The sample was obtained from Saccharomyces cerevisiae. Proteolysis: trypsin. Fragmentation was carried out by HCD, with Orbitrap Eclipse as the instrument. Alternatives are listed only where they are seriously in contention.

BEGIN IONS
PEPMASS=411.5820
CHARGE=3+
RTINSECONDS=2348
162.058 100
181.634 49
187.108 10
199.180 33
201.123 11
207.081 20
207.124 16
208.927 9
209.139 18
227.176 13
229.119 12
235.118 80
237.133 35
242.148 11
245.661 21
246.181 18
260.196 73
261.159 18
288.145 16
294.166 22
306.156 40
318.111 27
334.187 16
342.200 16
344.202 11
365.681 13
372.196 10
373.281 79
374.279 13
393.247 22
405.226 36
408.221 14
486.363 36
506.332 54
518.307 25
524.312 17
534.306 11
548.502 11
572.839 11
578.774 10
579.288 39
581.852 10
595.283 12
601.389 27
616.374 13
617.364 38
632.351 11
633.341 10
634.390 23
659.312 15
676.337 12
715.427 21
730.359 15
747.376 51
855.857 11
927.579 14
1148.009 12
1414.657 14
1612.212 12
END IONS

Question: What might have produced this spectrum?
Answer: APHVLNDLLLK
How sure: 99%

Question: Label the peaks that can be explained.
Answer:
260.196  y2
288.145  b3-H2O
306.156  b3
334.187  internal PHV
342.200  internal DLL
365.681  b7-NH3 2+
373.281  y3
405.226  b4
486.363  y4
518.307  b5
524.312  y9-NH3 2+
572.839  y10-NH3 2+
601.389  y5
632.351  b6
676.337  internal PHVLND
715.427  y6
747.376  b7
927.579  y8

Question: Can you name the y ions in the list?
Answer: y2, y3, y4, y5, y6 and y8.

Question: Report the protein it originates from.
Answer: GPI mannosyltransferase 2 subunit PGA1 (PGA1, P53896), residues 187 to 197.

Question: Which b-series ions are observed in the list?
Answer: b3, b4, b5, b6 and b7.